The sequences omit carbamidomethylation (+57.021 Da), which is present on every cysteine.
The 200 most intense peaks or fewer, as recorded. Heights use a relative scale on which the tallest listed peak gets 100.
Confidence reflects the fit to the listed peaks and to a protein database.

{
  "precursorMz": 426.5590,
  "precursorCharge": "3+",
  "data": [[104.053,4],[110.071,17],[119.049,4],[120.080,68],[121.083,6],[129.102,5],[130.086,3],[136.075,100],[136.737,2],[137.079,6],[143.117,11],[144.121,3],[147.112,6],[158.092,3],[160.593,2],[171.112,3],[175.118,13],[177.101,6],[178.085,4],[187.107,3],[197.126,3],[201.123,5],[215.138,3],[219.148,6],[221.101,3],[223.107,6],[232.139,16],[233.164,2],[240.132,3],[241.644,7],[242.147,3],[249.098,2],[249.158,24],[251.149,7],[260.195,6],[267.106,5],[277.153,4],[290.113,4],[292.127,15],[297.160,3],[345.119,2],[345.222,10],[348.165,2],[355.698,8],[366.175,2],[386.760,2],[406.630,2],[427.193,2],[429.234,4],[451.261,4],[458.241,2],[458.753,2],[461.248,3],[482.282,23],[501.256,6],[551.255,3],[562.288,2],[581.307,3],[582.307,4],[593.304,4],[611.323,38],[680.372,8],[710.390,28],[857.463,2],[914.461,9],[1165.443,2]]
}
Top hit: IYSGFVEHLGR (very strong, 99%)
Monoisotopic mass: 1276.6564 Da; Precursor mass error: -1.0 ppm; Bond coverage: 8 of 10; Protein match: non-reducing end alpha-L-arabinofuranosidase (DASC09_003570, A0AAV5QEI5); Location: 34-44; Neutral mass: 1276.655 Da; Stretches of unproven order: I1-Y2, S3-G4
Marked peaks: immonium Y = 136.075 | immonium F = 120.080 | y5 = 611.323 | y6 = 710.390 | a2 = 249.158 | y4 = 482.282 | immonium H = 110.071 | y2 = 232.139 | internal-SGF = 292.127 | y1 = 175.118 | internal-LG-CO = 143.117 | y3 = 345.222 | y6++ = 355.698 | internal-HL = 251.149 | y4++ = 241.644 | immonium Y M+1 = 137.079 | immonium F M+1 = 121.083 | y9++ = 501.256 | internal-EH = 267.106 | b2 = 277.153 | y7++ = 429.234 | y1-NH3 = 158.092 | y5-H2O++ = 297.160 | y4++ M+1 = 242.147 | internal-LG = 171.112 | internal-VEH = 366.175 | y7 = 857.463 | internal-VEH-H2O = 348.165 | internal-EH-H2O = 249.098

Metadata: Organism: Saccharomycopsis capsularis. Experimental condition: strain: CBS 5064; material: cells; treatment: sporulation conditions; medium: YM agar; time: 24 days at 25 °C. Peptides were generated by digestion with trypsin. Instrument for these spectra: Q Exactive. The peak lists were processed by MaxQuant, which moves fragments of known charge to their 1+ m/z.